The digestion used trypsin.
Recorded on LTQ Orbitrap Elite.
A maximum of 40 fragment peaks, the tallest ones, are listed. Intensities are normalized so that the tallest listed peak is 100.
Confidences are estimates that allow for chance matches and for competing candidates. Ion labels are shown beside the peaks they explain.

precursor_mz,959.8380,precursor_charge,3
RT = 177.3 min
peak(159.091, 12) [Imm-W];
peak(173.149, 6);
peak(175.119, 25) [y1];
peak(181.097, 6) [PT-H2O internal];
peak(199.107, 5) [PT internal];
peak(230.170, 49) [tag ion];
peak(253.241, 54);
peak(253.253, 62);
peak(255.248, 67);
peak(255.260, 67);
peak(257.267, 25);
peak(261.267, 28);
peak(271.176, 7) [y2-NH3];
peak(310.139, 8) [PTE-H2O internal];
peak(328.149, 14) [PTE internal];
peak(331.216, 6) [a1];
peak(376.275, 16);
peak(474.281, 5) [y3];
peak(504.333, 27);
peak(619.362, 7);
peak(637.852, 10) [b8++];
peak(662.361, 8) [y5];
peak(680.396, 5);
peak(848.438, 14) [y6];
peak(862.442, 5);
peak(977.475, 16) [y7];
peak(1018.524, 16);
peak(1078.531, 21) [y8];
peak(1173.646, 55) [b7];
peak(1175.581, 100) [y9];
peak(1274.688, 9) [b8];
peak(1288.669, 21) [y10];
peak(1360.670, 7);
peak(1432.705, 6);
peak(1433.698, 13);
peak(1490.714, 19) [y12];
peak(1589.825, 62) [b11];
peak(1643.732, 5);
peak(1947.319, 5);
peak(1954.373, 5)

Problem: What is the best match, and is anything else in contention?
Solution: (+229.16)-EK(+229.16)VGADDTLSDIPTEWTSWLR (very strong)